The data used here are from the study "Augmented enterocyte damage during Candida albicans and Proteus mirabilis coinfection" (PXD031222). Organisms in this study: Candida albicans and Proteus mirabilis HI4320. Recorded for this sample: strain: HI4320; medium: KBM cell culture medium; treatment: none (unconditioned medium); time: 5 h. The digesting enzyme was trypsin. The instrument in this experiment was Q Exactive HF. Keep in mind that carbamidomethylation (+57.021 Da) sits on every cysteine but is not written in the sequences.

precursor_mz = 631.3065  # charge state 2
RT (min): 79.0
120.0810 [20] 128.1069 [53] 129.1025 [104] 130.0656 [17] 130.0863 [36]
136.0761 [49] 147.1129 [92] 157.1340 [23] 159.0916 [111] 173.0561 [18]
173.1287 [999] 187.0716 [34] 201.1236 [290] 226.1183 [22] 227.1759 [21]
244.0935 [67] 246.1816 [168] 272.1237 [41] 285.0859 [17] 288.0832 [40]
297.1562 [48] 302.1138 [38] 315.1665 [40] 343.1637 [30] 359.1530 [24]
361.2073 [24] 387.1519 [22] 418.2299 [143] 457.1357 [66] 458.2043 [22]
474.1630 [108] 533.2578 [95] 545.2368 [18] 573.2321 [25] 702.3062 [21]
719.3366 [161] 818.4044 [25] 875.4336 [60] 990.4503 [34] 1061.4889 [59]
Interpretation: SLADGVWDGDVK
Assignment confidence: 0.99
PTMs: none | Matched intensity: 86% | Organism: Proteus mirabilis | Measured neutral mass: 1260.598 Da
Explained peaks: 129.1025 -> y1-H2O, 130.0863 -> y1-NH3, 147.1129 -> y1, 159.0916 -> imm. W, 173.0561 -> int DG, 173.1287 -> a2, 187.0716 -> int AD, 201.1236 -> b2, 244.0935 -> int ADG, 246.1816 -> y2, 272.1237 -> int DGV, 288.0832 -> int DGD, 302.1138 -> int WD, 343.1637 -> int ADGV, 361.2073 -> y3, 387.1519 -> int DGDV, 418.2299 -> y4, 458.2043 -> int DGVW, 474.1630 -> int WDGD, 533.2578 -> y5, 702.3062 -> y6-NH3, 719.3366 -> y6, 818.4044 -> y7, 875.4336 -> y8, 990.4503 -> y9, 1061.4889 -> y10